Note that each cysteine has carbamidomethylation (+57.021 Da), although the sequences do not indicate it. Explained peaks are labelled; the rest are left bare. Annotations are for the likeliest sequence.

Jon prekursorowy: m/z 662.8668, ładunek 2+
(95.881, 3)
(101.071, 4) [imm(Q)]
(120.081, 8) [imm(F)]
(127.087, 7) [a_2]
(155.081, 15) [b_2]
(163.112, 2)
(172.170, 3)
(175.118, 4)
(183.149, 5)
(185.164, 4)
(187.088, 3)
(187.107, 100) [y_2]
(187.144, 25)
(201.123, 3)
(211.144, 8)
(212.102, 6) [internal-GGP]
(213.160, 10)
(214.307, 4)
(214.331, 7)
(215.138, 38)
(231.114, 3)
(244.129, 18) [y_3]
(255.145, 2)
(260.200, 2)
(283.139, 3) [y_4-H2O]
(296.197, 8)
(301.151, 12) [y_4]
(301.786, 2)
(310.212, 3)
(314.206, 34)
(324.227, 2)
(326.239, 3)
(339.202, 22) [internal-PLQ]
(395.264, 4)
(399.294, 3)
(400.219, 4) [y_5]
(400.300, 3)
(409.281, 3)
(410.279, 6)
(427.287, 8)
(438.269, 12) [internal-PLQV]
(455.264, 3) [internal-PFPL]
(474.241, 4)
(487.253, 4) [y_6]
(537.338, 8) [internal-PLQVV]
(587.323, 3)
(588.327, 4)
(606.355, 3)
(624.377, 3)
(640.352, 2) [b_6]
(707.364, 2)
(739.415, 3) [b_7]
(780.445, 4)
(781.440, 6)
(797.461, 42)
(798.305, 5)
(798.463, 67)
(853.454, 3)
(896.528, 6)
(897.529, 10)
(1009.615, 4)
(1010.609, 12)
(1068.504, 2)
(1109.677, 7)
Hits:
  GPFPLQVVSVGGPA: 99%
Measured neutral mass: 1323.719 Da; Specificity: one end was not made by the enzyme

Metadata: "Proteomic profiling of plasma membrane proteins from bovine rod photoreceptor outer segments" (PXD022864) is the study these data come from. Species listed for the study: Bos taurus and Mus musculus. The sample: material: retina serial section; section number: 3. The enzyme used for digestion was trypsin. Spectra were recorded on Q Exactive HF using HCD fragmentation.